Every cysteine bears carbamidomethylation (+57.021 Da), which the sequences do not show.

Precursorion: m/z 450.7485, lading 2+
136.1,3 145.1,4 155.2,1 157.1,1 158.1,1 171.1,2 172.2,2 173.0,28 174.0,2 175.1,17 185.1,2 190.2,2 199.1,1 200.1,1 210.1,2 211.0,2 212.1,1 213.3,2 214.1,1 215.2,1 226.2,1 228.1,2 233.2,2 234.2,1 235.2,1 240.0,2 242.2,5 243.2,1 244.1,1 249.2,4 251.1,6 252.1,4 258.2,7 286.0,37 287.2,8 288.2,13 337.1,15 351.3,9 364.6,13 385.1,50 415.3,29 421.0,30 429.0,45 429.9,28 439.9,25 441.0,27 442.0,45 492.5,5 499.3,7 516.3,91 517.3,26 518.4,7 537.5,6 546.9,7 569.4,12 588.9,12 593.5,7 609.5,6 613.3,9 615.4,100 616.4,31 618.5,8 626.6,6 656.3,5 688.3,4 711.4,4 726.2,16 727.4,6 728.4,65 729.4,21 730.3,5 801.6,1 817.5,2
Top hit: [+43.0058]-EIVNNIR (low, 45%) or [+43.0058]-EIVNNLR (low, 45%)
Precursor neutral mass: 899.482 Da
Fragment assignments, assuming the first:
- y1, 175.1
- y2, 288.2
- y4, 516.3
- y5, 615.4
- y6, 728.4
- y6++, 364.6
- b1, 173.0
- b2, 286.0
- b3, 385.1
- b5, 613.3
- b6, 726.2
- y6-NH3, 711.4
- a1, 145.1
- a2, 258.2
- precursor-H2O++, 442.0
- y4 M+1, 517.3
- y5 M+1, 616.4
- b6 M+1, 727.4
- y6 M+1, 729.4

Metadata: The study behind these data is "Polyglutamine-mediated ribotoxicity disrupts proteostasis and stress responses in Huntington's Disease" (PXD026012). Organisms in this study: Homo sapiens and Mus musculus. Conditions of this sample: method: CID, ion trap MS/MS peak list (MaxQuant). Peptides were generated by digestion with trypsin. Fragments were measured at unit resolution, so match them within 0.5 m/z.